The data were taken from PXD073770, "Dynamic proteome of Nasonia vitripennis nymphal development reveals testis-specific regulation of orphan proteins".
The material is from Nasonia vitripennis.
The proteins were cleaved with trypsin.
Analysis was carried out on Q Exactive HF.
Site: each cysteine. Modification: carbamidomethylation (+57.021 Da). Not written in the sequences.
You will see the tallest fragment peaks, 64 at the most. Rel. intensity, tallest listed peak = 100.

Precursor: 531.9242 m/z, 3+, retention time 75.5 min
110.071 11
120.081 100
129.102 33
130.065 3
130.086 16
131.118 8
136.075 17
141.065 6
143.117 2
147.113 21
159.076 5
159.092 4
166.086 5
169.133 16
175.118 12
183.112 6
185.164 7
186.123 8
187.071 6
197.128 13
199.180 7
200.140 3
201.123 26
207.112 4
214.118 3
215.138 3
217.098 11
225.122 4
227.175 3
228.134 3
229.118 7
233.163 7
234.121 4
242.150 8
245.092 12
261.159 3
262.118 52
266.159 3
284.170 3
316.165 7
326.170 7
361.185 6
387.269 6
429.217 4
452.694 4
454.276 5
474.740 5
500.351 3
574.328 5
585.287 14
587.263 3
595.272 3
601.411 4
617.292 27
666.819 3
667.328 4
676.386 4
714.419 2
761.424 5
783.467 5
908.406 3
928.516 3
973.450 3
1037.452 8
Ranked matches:
- FNVPVEFGLM[Oxidation]SSTK with a sodium ion in place of a proton (+21.982 Da) (unlocalised) [0.40]
Fragment annotation:
  147.113 y(1)+
  1037.452 y(9)+
  617.292 y(11)++
  666.819 y(12)++
  262.118 b(2)+
  361.185 b(3)+
  129.102 y(1)-H2O+
  130.086 y(1)-NH3+
  159.092 y(3)-H2O++
  973.450 y(9)-CH4SO+
  245.092 b(2)-NH3+
  234.121 a(2)+
  169.133 int(VP-CO)
  186.123 int(NV-CO)
  197.128 int(VP)
  214.118 int(NV)
  120.081 imm(F)